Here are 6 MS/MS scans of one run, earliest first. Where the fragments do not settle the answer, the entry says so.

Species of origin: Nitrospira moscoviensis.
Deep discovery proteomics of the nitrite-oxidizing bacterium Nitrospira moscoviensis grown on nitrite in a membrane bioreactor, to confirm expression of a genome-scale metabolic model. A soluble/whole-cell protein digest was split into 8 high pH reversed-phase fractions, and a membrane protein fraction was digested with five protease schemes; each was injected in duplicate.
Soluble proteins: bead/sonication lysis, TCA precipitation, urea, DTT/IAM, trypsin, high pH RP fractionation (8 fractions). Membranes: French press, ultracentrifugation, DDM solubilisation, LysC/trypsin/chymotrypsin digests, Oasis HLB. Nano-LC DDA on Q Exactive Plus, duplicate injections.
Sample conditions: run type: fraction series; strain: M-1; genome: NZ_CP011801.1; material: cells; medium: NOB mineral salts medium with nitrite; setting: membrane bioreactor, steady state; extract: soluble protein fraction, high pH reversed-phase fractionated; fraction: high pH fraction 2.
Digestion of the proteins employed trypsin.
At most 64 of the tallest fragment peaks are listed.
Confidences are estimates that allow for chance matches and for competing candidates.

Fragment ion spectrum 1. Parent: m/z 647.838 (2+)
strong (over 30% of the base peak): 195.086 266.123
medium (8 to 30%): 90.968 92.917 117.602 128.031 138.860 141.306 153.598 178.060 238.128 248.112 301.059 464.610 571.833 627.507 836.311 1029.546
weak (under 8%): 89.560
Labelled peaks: 1029.546 -> y10, 195.086 -> b2 +GH, 266.123 -> b3 +A, 248.112 -> b3-H2O, 238.128 -> a3
Match: GHAPGAVTVTQEK
Confidence: 0.60

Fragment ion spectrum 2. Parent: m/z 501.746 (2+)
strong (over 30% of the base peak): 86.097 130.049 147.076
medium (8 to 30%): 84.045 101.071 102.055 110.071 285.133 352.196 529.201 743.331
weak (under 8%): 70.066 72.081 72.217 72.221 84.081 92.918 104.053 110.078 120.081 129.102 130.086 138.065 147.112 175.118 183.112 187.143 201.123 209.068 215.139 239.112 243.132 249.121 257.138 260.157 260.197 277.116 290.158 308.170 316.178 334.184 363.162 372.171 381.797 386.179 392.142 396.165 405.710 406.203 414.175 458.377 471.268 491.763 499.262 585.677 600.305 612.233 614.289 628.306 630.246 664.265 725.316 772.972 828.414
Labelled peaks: 147.076 -> y1 +Q, 260.157 -> y2 +I, 215.139 -> b2 +LT, 352.196 -> b3 +H, 499.262 -> b4 +F, 628.306 -> b5 +E, 743.331 -> b6 +D, 372.171 -> b6 2+, 130.049 -> y1-NH3, 243.132 -> y2-NH3, 334.184 -> b3-H2O, 725.316 -> b6-H2O, 363.162 -> b6-H2O 2+, 187.143 -> a2, 471.268 -> a4, 239.112 -> internal-TH, 249.121 -> internal-FE-CO, 257.138 -> internal-HF-CO, 277.116 -> internal-FE, 285.133 -> internal-HF, 386.179 -> internal-THF, 392.142 -> internal-FED, 396.165 -> internal-HFE-H2O, 414.175 -> internal-HFE, 529.201 -> internal-HFED, 84.045 -> imm E-H2O, 86.097 -> imm L/I, 101.071 -> imm Q, 102.055 -> imm E, 110.071 -> imm H, 120.081 -> imm F
Match: LTHFEDIQ
Confidence: 0.99

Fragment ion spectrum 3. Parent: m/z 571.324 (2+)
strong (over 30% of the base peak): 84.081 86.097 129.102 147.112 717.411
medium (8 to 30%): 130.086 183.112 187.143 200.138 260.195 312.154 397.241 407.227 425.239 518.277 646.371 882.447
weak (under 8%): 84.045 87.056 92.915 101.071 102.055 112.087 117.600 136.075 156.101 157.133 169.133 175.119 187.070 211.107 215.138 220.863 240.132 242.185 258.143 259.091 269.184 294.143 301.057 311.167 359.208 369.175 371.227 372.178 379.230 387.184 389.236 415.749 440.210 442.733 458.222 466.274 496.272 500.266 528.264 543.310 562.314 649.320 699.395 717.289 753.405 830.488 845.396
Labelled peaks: 147.112 -> y1 +K, 260.195 -> y2 +L, 389.236 -> y3 +E, 518.277 -> y4 +E, 646.371 -> y5 +K, 717.411 -> y6 +A, 359.208 -> y6 2+, 830.488 -> y7 +I, 415.749 -> y7 2+, 466.274 -> y8 2+ +T, 211.107 -> b2 +[Gln->pyro-Glu]-QV, 312.154 -> b3 +T, 425.239 -> b4 +I, 496.272 -> b5 +A, 753.405 -> b7 +KE, 882.447 -> b8 +E, 129.102 -> y1-H2O, 130.086 -> y1-NH3, 242.185 -> y2-H2O, 371.227 -> y3-H2O, 500.266 -> y4-H2O, 699.395 -> y6-H2O, 294.143 -> b3-H2O, 407.227 -> b4-H2O, 84.045 -> a1, 183.112 -> a2, 397.241 -> a4, 562.314 -> p-H2O 2+, 187.143 -> internal-TI-CO, 200.138 -> internal-AK, 215.138 -> internal-TI, 240.132 -> internal-KE-H2O, 258.143 -> internal-KE, 259.091 -> internal-EE, 369.175 -> internal-KEE-H2O, 387.184 -> internal-KEE, 458.222 -> internal-AKEE, 84.081 -> imm K-NH3, 86.097 -> imm L/I, 101.071 -> imm Q, 102.055 -> imm E
Match: [Gln->pyro-Glu]-QVTIAKEELK
Confidence: 0.99

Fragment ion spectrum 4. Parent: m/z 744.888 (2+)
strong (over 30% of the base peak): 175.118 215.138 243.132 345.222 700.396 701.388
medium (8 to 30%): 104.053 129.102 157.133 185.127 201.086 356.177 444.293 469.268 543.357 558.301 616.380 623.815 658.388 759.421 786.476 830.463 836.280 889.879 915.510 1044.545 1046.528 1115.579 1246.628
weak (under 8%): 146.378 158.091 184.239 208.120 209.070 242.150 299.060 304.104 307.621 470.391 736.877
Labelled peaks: 175.118 -> y1 +R, 345.222 -> y3 +GL, 444.293 -> y4 +V, 543.357 -> y5 +V, 658.388 -> y6 +D, 786.476 -> y7 +K, 915.510 -> y8 +E, 1044.545 -> y9 +E, 1115.579 -> y10 +A, 558.301 -> y10 2+, 1246.628 -> y11 +M, 623.815 -> y11 2+, 243.132 -> b2 +EL, 158.091 -> y1-NH3, 215.138 -> a2, 201.086 -> internal-AE, 104.053 -> imm M
Match: ELMAEEKDVVGLR
Confidence: 0.99

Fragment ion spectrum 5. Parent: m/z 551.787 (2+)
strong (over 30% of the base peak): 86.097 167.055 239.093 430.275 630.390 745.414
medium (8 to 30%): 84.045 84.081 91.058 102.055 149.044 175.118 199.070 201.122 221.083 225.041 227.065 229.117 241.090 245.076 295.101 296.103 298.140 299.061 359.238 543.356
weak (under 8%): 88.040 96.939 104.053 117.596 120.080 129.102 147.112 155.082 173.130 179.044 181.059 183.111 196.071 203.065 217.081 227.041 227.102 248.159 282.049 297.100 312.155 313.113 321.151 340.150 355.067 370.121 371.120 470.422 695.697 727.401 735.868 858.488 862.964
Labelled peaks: 175.118 -> y1 +R, 359.238 -> y3 +AI, 430.275 -> y4 +A, 543.356 -> y5 +L, 630.390 -> y6 +S, 745.414 -> y7 +D, 245.076 -> b2 +ED, 727.401 -> y7-H2O, 227.065 -> b2-H2O, 340.150 -> b3-H2O, 102.055 -> a1, 217.081 -> a2, 183.111 -> internal-SL-H2O, 201.122 -> internal-SL, 203.065 -> internal-DS, 229.117 -> internal-DL, 84.045 -> imm E-H2O, 86.097 -> imm L/I, 88.040 -> imm D
Match: EDLDSLAAIR
Confidence: 0.99

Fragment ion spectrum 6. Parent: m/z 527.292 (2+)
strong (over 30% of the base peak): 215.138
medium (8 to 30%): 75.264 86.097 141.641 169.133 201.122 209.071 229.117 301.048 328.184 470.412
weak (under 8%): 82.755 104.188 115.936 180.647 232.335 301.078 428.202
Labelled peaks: 215.138 -> y2 +PV, 229.117 -> b2 +DL, 328.184 -> b3 +V, 201.122 -> a2, 86.097 -> imm L/I
Match: DLVESVPVPV
Confidence: 0.90